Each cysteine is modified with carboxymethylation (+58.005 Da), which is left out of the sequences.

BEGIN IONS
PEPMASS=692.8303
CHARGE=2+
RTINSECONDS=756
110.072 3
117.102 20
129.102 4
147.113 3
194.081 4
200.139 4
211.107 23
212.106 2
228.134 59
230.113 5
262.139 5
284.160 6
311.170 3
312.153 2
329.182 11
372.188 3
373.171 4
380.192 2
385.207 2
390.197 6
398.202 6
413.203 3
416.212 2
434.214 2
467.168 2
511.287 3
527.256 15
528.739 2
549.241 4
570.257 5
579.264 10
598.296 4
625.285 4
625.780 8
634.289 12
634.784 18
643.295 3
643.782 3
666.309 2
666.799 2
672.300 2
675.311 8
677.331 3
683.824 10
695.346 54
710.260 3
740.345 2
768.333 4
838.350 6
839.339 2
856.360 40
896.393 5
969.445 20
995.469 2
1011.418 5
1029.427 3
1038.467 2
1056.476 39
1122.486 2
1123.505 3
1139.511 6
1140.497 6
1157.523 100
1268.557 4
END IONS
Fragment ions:
y1: 147.113
y2: 262.139
y3: 390.197
y4: 527.256
y5: 598.296
y6: 695.346
y7: 856.360
y8: 969.445
y9: 1056.476
y9^2+: 528.739
y10: 1157.523
y10^2+: 579.264
y11^2+: 643.295
b2: 228.134
b3: 329.182
b4: 416.212
b9: 995.469
y1-H2O: 129.102
y3-H2O: 372.188
y3-NH3: 373.171
y6-H2O: 677.331
y7-H2O: 838.350
y7-NH3: 839.339
y9-H2O: 1038.467
y10-H2O: 1139.511
y10-NH3: 1140.497
y10-H2O^2+: 570.257
y11-NH3: 1268.557
y11-H2O^2+: 634.289
y11-NH3^2+: 634.784
b2-NH3: 211.107
b3-H2O: 311.170
b3-NH3: 312.153
b4-H2O: 398.202
b5-H2O: 511.287
b6-H2O: 672.300
a2: 200.139
precursor-H2O^2+: 683.824
QT internal: 230.113
PAHQ internal: 434.214
CPAH internal: 467.168
PAHQD internal: 549.241
Imm-H: 110.072
First choice: VQTSLCPAHQDK (confidence 99%)
Molecular formula: C57H93N17O21S | Error: +0.6 ppm | Explained intensity: 85% | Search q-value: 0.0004 | Measured neutral mass: 1383.646 Da

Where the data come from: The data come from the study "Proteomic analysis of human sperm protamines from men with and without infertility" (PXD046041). Biological source: Homo sapiens. Recorded for this sample: material: sperm; extract: acid-extracted protamines, gel bands of protamine 1 and 2. Proteolytic enzyme: trypsin. Data acquired on Orbitrap Fusion Lumos.